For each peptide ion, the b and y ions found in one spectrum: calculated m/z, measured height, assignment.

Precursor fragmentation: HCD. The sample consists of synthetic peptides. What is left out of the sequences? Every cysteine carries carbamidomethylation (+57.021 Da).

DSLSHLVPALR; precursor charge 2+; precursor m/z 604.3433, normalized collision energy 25
175.1190 = 16 = y1,
203.0663 = 6 = b2,
288.2030 = 1 = y2,
316.1503 = 10 = b3,
359.2401 = 3 = y3,
403.1823 = 9 = b4,
403.2558 = 69 = y7 2+,
446.7718 = 69 = y8 2+,
456.2929 = 100 = y4,
503.3138 = 29 = y9 2+,
540.2413 = 35 = b5,
546.8298 = 60 = y10 2+,
555.3613 = 81 = y5,
653.3253 = 60 = b6,
668.4454 = 75 = y6,
752.3937 = 61 = b7,
805.5043 = 32 = y7,
892.5363 = 24 = y8,
920.4836 = 3 = b9,
1005.6204 = 1 = y9,
1033.5676 = 5 = b10

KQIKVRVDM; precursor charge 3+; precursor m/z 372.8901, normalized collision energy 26
150.0583 = 91 = y1,
257.1608 = 8 = b2,
265.0853 = 20 = y2,
299.2078 = 4 = b5 2+,
310.1653 = 3 = y5 2+,
370.2449 = 23 = b3,
374.2127 = 20 = y6 2+,
377.2583 = 14 = b6 2+,
430.7548 = 35 = y7 2+,
484.3060 = 91 = b8 2+,
494.7841 = 71 = y8 2+,
498.3398 = 8 = b4,
520.2548 = 61 = y4,
619.3232 = 100 = y5,
747.4182 = 39 = y6

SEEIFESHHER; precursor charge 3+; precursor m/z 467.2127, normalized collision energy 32
175.1190 = 16 = y1,
217.0819 = 60 = b2,
221.1139 = 1 = y3 2+,
289.6433 = 14 = y4 2+,
304.1616 = 14 = y2,
333.1593 = 24 = y5 2+,
346.1245 = 16 = b3,
397.6806 = 18 = y6 2+,
441.2205 = 35 = y3,
459.2086 = 1 = b4,
471.2148 = 100 = y7 2+,
527.7569 = 33 = y8 2+,
578.2794 = 22 = y4,
592.2782 = 32 = y9 2+,
656.7994 = 4 = y10 2+,
665.3114 = 48 = y5,
794.3540 = 37 = y6,
941.4224 = 51 = y7,
1054.5065 = 1 = y8

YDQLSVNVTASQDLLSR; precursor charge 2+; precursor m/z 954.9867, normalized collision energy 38
175.1190 = 40 = y1,
262.1510 = 17 = y2,
279.0975 = 39 = b2,
375.2350 = 16 = y3,
407.1561 = 69 = b3,
488.3191 = 75 = y4,
520.2402 = 6 = b4,
603.3461 = 13 = y5,
731.4046 = 4 = y6,
818.4366 = 36 = y7,
889.4738 = 47 = y8,
990.5214 = 100 = y9,
1089.5898 = 37 = y10,
1203.6328 = 89 = y11,
1302.7012 = 39 = y12,
1389.7333 = 65 = y13,
1502.8173 = 14 = y14

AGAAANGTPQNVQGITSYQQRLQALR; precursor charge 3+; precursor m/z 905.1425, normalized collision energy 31
129.0659 = 5 = b2,
136.0737 = 1 = Imm-Y,
175.1190 = 7 = y1,
200.1030 = 28 = b3,
271.1401 = 26 = b4,
288.2030 = 1 = y2,
342.1772 = 11 = b5,
359.2401 = 1 = y3,
378.7456 = 1 = y6 2+,
442.7749 = 1 = y7 2+,
456.2201 = 2 = b6,
487.2987 = 1 = y4,
506.8042 = 1 = y8 2+,
513.2416 = 2 = b7,
588.3358 = 1 = y9 2+,
600.3828 = 1 = y5,
614.2892 = 2 = b8,
631.8518 = 2 = y10 2+,
682.3757 = 5 = y11 2+,
711.3420 = 1 = b9,
738.9177 = 1 = y12 2+,
767.4285 = 10 = y13 2+,
831.4577 = 14 = y14 2+,
880.9919 = 7 = y15 2+,
938.0134 = 9 = y16 2+,
1002.0427 = 4 = y17 2+,
1050.5691 = 100 = y18 2+,
1101.0929 = 8 = y19 2+,
1129.6036 = 23 = y20 2+,
1186.6251 = 23 = y21 2+,
1222.1437 = 10 = y22 2+,
1257.6622 = 2 = y23 2+,
1363.7440 = 1 = y11

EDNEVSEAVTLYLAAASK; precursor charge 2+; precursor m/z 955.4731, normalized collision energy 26
234.1448 = 5 = y2,
245.0768 = 7 = b2,
305.1819 = 9 = y3,
359.1198 = 13 = b3,
376.2191 = 13 = y4,
447.2562 = 17 = y5,
488.1623 = 40 = b4,
560.3402 = 14 = y6,
587.2308 = 14 = b5,
723.4036 = 21 = y7,
836.4876 = 13 = y8,
874.3425 = 9 = b8,
937.5353 = 63 = y9,
1036.6038 = 28 = y10,
1107.6409 = 46 = y11,
1236.6835 = 25 = y12,
1323.7155 = 100 = y13,
1422.7838 = 27 = y14

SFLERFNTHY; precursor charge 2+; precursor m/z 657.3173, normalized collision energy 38
182.0812 = 16 = y1,
235.1077 = 89 = b2,
319.1401 = 100 = y2,
348.1918 = 19 = b3,
419.2037 = 4 = y6 2+,
420.1878 = 12 = y3,
447.7271 = 1 = b7 2+,
477.2344 = 8 = b4,
498.2509 = 3 = b8 2+,
534.2307 = 5 = y4,
540.2671 = 4 = y8 2+,
566.7803 = 8 = b9 2+,
613.8013 = 4 = y9 2+,
633.3355 = 50 = b5,
681.2991 = 10 = y5,
780.4039 = 20 = b6,
837.4002 = 15 = y6,
894.4468 = 82 = b7,
966.4428 = 25 = y7,
995.4945 = 91 = b8,
1079.5269 = 40 = y8,
1132.5535 = 5 = b9

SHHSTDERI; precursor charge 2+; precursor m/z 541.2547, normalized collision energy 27
225.0982 = 92 = b2,
417.2456 = 42 = y3,
429.2092 = 53 = y7 2+,
497.7387 = 18 = y8 2+,
665.2638 = 23 = b6,
720.3522 = 43 = y6,
857.4112 = 100 = y7

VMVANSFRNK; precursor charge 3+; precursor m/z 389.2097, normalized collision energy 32
147.1128 = 16 = y1,
231.1162 = 42 = b2,
261.1557 = 6 = y2,
282.6663 = 1 = y4 2+,
326.1823 = 10 = y5 2+,
330.1846 = 3 = b3,
383.2037 = 26 = y6 2+,
417.2568 = 8 = y3,
418.7223 = 37 = y7 2+,
468.2565 = 21 = y8 2+,
533.7767 = 6 = y9 2+,
564.3253 = 19 = y4,
651.3573 = 49 = y5,
749.3651 = 7 = b7,
765.4002 = 72 = y6,
836.4373 = 100 = y7,
935.5057 = 9 = y8

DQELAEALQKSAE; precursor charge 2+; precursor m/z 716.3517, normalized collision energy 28
148.0604 = 22 = y1,
219.0975 = 17 = y2,
244.0928 = 82 = b2,
306.1296 = 5 = y3,
373.1354 = 100 = b3,
434.2245 = 40 = y4,
486.2195 = 29 = b4,
530.2877 = 1 = y10 2+,
557.2566 = 18 = b5,
562.2831 = 22 = y5,
563.7906 = 2 = b10 2+,
607.3066 = 2 = b11 2+,
642.8251 = 1 = b12 2+,
675.3672 = 22 = y6,
686.2991 = 9 = b6,
746.4043 = 27 = y7,
757.3363 = 14 = b7,
870.4203 = 9 = b8,
875.4469 = 27 = y8,
946.4840 = 41 = y9,
998.4789 = 4 = b9,
1059.5681 = 16 = y10,
1126.5739 = 1 = b10,
1188.6107 = 12 = y11,
1213.6060 = 6 = b11,
1284.6431 = 2 = b12

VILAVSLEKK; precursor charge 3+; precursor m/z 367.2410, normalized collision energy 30
147.1128 = 17 = y1,
213.1598 = 25 = b2,
275.2078 = 45 = y2,
302.6869 = 3 = y5 2+,
326.2438 = 7 = b3,
352.2211 = 17 = y6 2+,
387.7396 = 11 = y7 2+,
397.2809 = 5 = b4,
404.2504 = 15 = y3,
444.2816 = 18 = y8 2+,
517.3344 = 19 = y4,
604.3665 = 100 = y5,
703.4349 = 83 = y6,
774.4720 = 85 = y7,
887.5560 = 13 = y8